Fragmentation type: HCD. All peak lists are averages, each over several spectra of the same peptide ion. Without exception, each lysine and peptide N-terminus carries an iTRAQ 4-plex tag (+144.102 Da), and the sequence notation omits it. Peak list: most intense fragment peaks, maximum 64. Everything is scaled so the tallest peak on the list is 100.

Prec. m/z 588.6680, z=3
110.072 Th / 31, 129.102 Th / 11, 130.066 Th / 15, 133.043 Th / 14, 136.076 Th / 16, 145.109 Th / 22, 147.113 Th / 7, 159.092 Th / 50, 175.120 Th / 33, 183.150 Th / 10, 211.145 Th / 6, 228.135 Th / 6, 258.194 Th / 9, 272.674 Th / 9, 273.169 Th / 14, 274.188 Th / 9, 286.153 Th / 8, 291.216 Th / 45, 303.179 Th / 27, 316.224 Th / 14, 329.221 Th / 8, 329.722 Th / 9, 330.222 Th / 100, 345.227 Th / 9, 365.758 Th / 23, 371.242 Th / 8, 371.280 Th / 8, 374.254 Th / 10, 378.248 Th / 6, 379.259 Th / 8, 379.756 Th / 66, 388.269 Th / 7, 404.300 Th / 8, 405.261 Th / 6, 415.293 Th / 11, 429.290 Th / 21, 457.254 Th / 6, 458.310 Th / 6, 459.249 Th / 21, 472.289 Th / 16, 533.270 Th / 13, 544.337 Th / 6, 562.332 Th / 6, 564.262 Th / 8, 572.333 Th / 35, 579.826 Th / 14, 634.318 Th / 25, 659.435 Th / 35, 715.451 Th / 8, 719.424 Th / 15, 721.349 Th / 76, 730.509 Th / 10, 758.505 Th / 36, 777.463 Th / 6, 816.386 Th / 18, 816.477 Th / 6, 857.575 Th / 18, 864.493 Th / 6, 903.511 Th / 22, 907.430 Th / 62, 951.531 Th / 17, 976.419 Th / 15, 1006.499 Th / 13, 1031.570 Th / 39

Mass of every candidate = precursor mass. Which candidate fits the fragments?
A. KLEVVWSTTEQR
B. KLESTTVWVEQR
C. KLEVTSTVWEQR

Chosen: A (KLEVVWSTTEQR). Matched ions (b and y): 13 for A, 5 for B and 7 for C.

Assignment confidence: 0.99
Ions assigned:
m/z 330.222: b3²⁺
m/z 721.349: y6
m/z 379.756: b4²⁺
m/z 907.430: y7
m/z 159.092: immonium W
m/z 758.505: b4
m/z 659.435: b3
m/z 175.120: y1
m/z 303.179: y2
m/z 634.318: y5
m/z 145.109: cleaved tag
m/z 429.290: b5²⁺
m/z 857.575: b5
m/z 533.270: y4
m/z 1006.499: y8
m/z 730.509: a4
m/z 286.153: y2-NH3
m/z 371.242: b4-NH3²⁺